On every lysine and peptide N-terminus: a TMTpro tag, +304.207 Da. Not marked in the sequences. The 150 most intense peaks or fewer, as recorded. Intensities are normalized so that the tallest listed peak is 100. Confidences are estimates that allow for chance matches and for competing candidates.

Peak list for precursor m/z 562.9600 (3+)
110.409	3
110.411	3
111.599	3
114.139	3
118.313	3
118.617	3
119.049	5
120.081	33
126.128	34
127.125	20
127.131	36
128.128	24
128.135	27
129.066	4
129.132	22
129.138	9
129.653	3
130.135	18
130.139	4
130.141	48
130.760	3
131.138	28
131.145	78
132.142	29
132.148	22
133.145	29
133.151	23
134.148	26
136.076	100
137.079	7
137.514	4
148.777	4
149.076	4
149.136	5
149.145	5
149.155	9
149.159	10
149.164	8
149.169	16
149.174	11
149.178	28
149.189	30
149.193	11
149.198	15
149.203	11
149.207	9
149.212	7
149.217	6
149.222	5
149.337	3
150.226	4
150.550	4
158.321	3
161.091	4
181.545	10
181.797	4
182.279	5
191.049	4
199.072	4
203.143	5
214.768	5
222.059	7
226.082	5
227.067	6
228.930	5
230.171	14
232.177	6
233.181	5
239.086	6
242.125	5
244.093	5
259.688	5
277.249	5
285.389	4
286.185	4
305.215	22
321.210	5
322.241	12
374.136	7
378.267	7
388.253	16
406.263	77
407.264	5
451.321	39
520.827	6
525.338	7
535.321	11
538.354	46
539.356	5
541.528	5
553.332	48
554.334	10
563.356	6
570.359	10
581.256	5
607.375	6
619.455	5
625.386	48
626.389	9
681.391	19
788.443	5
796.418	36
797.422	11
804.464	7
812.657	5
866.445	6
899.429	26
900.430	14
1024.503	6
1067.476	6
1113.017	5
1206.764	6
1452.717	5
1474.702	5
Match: TFQDCYSSK (almost certain, 99%)
Formula: C62[13C]14H117N13[15N]4O23S
Bonds covered: 8 of 8
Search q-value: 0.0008
Peak identities:
451.321 → y1
538.354 → y2
625.386 → y3
788.443 → y4
406.263 → b1
553.332 → b2
681.391 → b3
796.418 → b4
899.429 → b5
607.375 → y3-H2O
535.321 → b2-H2O
378.267 → a1
525.338 → a2
244.093 → internal QD
120.081 → Imm-F
136.076 → Imm-Y
305.215 → intact tag
126.128 → tag reporter
127.125 → tag reporter
127.131 → tag reporter
128.128 → tag reporter
128.135 → tag reporter
129.132 → tag reporter
129.138 → tag reporter
130.135 → tag reporter
130.139 → tag reporter
130.141 → tag reporter
131.138 → tag reporter
131.145 → tag reporter
132.142 → tag reporter
132.148 → tag reporter
133.145 → tag reporter
133.151 → tag reporter
134.148 → tag reporter
137.079 → Imm-Y 13C
407.264 → b1 13C
539.356 → y2 13C
554.334 → b2 13C
626.389 → y3 13C
797.422 → b4 13C
900.430 → b5 13C

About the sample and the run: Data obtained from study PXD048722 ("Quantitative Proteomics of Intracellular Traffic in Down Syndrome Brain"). The origin of the sample is Mus musculus. Sample details: strain: Ts65Dn x B6C3F1 offspring; material: cerebral cortex synaptic fraction; extract: Triton-insoluble synaptic fraction. Cleaved with trypsin. Mass spectrometer: Orbitrap Fusion.